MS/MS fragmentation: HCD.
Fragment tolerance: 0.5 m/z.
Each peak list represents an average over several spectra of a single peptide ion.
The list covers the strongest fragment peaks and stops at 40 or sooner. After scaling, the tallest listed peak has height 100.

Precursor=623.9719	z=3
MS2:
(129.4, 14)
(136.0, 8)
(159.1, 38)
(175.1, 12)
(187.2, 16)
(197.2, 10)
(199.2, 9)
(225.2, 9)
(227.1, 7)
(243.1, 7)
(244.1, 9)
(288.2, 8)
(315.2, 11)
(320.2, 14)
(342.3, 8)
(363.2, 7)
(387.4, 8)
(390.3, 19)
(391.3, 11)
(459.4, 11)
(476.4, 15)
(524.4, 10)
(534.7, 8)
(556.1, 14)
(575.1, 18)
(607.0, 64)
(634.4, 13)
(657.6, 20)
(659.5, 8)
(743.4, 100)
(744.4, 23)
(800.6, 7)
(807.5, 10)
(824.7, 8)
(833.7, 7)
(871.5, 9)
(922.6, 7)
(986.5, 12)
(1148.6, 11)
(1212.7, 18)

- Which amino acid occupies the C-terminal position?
  R (arginine).

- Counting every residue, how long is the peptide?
  16 residues in total.

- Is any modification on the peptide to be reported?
  Yes, as follows: oxidation on M12.

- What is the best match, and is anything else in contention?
  SVQLETPEDAEM[Oxidation]HVLR
P(correct): 0.99
Competing matches: none close

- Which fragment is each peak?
  175.1,y1
288.2,y2
387.4,y3
524.4,y4
800.6,y6
871.5,y7
986.5,y8
1212.7,y10
607.0,y10^2+
657.6,y11^2+
187.2,b2
315.2,b3
833.7,y14-H2O^2+
159.1,a2

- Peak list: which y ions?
  y1, y2, y3, y4, y6, y7, y8, y10 and y11.

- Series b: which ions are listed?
  b2 and b3.

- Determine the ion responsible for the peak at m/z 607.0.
  The ion y10^2+ gives the peak at m/z 607.0; it corresponds to the last 10 residues (PEDAEMHVLR), charge 2+.